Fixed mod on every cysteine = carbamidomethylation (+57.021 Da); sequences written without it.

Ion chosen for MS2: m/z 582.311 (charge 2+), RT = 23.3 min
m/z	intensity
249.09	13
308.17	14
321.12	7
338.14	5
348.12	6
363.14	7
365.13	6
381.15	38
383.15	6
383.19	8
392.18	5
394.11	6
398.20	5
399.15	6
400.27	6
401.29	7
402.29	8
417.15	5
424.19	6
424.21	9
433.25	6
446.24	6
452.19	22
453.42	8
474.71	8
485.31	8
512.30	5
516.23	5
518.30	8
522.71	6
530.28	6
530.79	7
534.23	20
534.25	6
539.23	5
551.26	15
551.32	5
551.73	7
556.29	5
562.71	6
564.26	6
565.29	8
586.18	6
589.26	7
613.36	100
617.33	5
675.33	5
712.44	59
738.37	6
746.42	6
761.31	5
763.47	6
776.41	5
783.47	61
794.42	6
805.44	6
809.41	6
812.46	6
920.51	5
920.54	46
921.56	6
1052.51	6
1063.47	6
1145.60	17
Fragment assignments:
ion	m/z
y3	401.29
y5	613.36
y6	712.44
y7	783.47
y8	920.54
b3	381.15
b4	452.19
b5	551.26
b3-H2O	363.14
b5-NH3	534.23
a4	424.19
internal HAV	308.17
internal AVPD	383.19
Candidate: NEHAVPDIIR
Probability correct: 0.99
Mods: none; Molecular formula: C50H82N16O16; Calculated mass: 1162.6095 Da; Bonds covered: 5 of 9; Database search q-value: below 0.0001; Protein match: Hypothetical conserved protein (BruAb1_1372, Q57CD1); Order not shown by the fragments: N1-E2, P6-D7, I8-R10

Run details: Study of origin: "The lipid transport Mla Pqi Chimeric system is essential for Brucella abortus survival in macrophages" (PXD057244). organism=Brucella abortus. Experimental condition: material: cell lysate; extract: Strep-tag affinity pull-down of MpcA (MagStrep XT beads). Cleaved with trypsin. Which instrument? timsTOF Pro.